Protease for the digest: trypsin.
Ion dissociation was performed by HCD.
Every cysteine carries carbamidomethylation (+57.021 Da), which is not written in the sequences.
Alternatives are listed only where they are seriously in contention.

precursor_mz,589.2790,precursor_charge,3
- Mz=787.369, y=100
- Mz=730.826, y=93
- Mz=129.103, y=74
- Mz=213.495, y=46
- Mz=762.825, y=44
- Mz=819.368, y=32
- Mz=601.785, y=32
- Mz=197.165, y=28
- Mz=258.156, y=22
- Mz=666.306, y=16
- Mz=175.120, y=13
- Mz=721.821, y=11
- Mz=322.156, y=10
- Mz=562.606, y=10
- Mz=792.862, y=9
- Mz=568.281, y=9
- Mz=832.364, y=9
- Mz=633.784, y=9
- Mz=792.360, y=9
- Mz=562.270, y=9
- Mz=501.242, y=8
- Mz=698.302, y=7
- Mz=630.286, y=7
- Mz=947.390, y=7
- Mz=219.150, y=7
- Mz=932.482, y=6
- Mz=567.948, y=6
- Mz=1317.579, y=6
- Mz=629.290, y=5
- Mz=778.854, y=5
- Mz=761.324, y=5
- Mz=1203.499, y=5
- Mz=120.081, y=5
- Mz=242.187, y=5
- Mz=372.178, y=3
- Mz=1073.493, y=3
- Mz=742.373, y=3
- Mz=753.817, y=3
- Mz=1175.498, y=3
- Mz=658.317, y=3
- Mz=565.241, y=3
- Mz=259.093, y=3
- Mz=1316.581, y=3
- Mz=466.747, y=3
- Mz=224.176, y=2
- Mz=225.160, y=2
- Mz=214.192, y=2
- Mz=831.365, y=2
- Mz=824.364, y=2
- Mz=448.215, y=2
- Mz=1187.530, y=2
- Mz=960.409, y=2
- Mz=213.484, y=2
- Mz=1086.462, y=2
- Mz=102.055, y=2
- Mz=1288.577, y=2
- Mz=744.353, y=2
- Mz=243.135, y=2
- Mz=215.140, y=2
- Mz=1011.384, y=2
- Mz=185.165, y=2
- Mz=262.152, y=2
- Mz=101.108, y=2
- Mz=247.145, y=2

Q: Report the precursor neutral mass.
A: With 1.00728 as the proton mass, (m/z − 1.00728) × 3 = 1764.815 Da.

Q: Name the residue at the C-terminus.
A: Arginine, written R.

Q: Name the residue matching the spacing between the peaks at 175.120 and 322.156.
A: A residue mass of 147.035, that of methionine (M) with oxidation, matches the observed gap of 147.036.

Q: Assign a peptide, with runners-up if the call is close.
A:
  KIEEVRDAMENEM[Oxidation]R - 98%

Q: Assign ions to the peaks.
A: 175.120 y1 +R, 322.156 y2 +M[Oxidation], 565.241 y4 +NE, 1011.384 y8, 633.784 y10++ +VR, 698.302 y11++ +E, 762.825 y12++ +E, 819.368 y13++ +I, 242.187 b2 +KI, 658.317 b11++, 258.156 y2-CH4SO, 501.242 y4-CH4SO, 630.286 y5-CH4SO, 761.324 y6-CH4SO, 832.364 y7-CH4SO, 947.390 y8-CH4SO, 601.785 y10-CH4SO++, 666.306 y11-CH4SO++, 730.826 y12-CH4SO++, 753.817 y12-H2O++, 787.369 y13-CH4SO++, 224.176 b2-H2O, 225.160 b2-NH3, 101.108 a1, 214.192 a2, 567.948 parent-CH4SO+++, 102.055 Imm-E, 568.281 parent-CH4SO+++ M+1

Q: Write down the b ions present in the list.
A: b2 and b11.

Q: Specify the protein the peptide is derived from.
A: MICOS complex subunit MIC60 (IMMT, Q16891, Homo sapiens), residues 467 to 480.

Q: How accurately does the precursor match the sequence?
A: The theoretical m/z is 589.2784, which gives an error of +1.0 ppm.